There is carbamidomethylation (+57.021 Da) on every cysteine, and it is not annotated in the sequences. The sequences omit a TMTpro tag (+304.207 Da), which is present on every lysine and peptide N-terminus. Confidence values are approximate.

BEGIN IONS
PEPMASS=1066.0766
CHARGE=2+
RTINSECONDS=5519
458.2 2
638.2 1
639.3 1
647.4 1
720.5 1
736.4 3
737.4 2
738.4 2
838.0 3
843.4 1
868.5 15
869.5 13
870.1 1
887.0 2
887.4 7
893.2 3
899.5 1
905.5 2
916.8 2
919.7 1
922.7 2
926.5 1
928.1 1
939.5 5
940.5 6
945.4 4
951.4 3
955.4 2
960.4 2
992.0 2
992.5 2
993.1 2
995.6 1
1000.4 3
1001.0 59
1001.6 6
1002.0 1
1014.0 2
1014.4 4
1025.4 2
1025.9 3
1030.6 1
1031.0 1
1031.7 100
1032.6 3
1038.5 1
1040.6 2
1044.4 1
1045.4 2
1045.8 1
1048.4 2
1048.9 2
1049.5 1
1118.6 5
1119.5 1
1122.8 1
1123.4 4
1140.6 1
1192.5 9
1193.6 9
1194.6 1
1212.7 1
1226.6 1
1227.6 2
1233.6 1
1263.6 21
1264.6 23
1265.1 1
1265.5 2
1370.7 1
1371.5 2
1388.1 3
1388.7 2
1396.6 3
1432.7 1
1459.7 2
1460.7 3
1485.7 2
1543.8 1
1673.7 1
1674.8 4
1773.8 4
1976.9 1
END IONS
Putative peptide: QTIEESAEAPVDVVQVL
P(correct): 85%
Close rivals: none of these, probability 15%
Elemental formula: C87[13C]7H156N20[15N]2O33 | Calculated monoisotopic mass: 2130.1381 Da | Bonds covered: 3 of 16 | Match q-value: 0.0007 | Protein match: Inositol-1-phosphate synthase (KY5_4044, A0A291QBR0) | Protein positions: 106-122 | Observed mass: 2130.139 Da | Cleavage: one end was not made by the enzyme | Order not shown by the fragments: Q1-S6, A7-E8, P10-L17
Matched peaks: 1263.6 (b9), 868.5 (y8), 1192.5 (b8), 887.4 (b5-H2O), 939.5 (y9), 1045.4 (b7-H2O), 992.5 (b6)

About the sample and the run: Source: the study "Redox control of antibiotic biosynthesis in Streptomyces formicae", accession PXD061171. The sample was obtained from Streptomyces formicae. The study examines how the formicamycin biosynthetic gene cluster in Streptomyces formicae is regulated by its pathway-specific regulators, including the redox-sensitive MarR-family repressor ForJ. Whole-cell proteomics compared wild type with a forJ deletion mutant grown on solid medium, using TMT16plex multiplexing with high-pH reversed-phase fractionation. Sample conditions: material: whole-cell biomass; medium: SFM agar; time: 5 days growth. The peptides come from proteins digested with trypsin. Note that the data were acquired on Orbitrap Eclipse with CID fragmentation. Expect fragment mass errors of up to 0.5 m/z.